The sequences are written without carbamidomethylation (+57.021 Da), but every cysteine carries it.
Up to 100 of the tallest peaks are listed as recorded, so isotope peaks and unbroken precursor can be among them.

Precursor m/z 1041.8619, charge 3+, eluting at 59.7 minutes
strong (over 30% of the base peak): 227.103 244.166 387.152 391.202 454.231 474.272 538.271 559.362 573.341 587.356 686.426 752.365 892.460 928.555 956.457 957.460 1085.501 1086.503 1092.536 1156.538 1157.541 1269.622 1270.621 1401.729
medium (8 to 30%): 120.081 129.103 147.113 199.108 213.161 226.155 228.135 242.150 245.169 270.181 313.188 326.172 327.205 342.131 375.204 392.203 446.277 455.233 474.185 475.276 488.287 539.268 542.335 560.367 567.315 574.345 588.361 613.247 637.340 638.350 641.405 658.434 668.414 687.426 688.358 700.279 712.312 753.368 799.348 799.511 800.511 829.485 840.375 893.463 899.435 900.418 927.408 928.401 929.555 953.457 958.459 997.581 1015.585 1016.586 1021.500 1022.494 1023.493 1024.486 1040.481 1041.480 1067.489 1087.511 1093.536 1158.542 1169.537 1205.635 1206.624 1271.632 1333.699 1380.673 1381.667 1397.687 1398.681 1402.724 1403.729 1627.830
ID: VLGFGIVLESPSSDPEVQLAEGFDVFM[+15.9949]PK
Confidence in the match: 0.99
Formula: C143H219N31O45S
Calculated monoisotopic mass: 3122.5522 Da
Source protein: BEN domain-containing protein 7 (BEND7, Q8N7W2)
Residues: 266-294
Organism: Homo sapiens
Stretches of unproven order: V1-L2, F4-G5, P11-D14, P15-E16
Fragment annotation: y1 = 147.113; y2 = 244.166; y3 = 391.202; y4 = 538.271; y5 = 637.340; y6 = 752.365; y7 = 899.435; y8 = 956.457; y9 = 1085.501; y10 = 1156.538; y11 = 1269.622; y12 = 1397.687; b2 = 213.161; b3 = 270.181; b5 = 474.272; b6 = 587.356; b7 = 686.426; b8 = 799.511; b9 = 928.555; b10 = 1015.585; b14 = 1401.729; b16 = 1627.830; y1-H2O = 129.103; y2-H2O = 226.155; y3-CH4SO = 327.205; y5-CH4SO = 573.341; y8-CH4SO = 892.460; y9-CH4SO = 1021.500; y9-H2O = 1067.489; y10-CH4SO = 1092.536; b7-H2O = 668.414; b10-H2O = 997.581; a5 = 446.277; a6 = 559.362; a7 = 658.434; PE-CO internal = 199.108; PE internal = 227.103; VQ internal = 228.135; QL internal = 242.150; QLA internal = 313.188; PEV internal = 326.172; DPE internal = 342.131; LGFG internal = 375.204; PSSD internal = 387.152; PEVQ internal = 454.231; PEVQL internal = 567.315; PSSDPE internal = 613.247; PEVQLA internal = 638.350; imm. F = 120.081; y2 13C = 245.169; y3 13C = 392.203; PEVQ internal 13C = 455.233; b5 13C = 475.276; a6 13C = 560.367; y5-CH4SO 13C = 574.345; b6 13C = 588.361; b7 13C = 687.426; y6 13C = 753.368; b8 13C = 800.511; y8-CH4SO 13C = 893.463; b9 13C = 929.555; y8 13C = 957.460; y8 13C2 = 958.459; b10 13C = 1016.586; y9-CH4SO 13C = 1022.494; y9-CH4SO 13C2 = 1023.493; y9 13C = 1086.503; y9 13C2 = 1087.511; y10-CH4SO 13C = 1093.536; y10 13C = 1157.541; y10 13C2 = 1158.542; y11 13C = 1270.621; y11 13C2 = 1271.632; y12 13C = 1398.681; b14 13C = 1402.724; b14 13C2 = 1403.729

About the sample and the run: Source organism: Homo sapiens. The proteins were cleaved with trypsin. These are HCD spectra.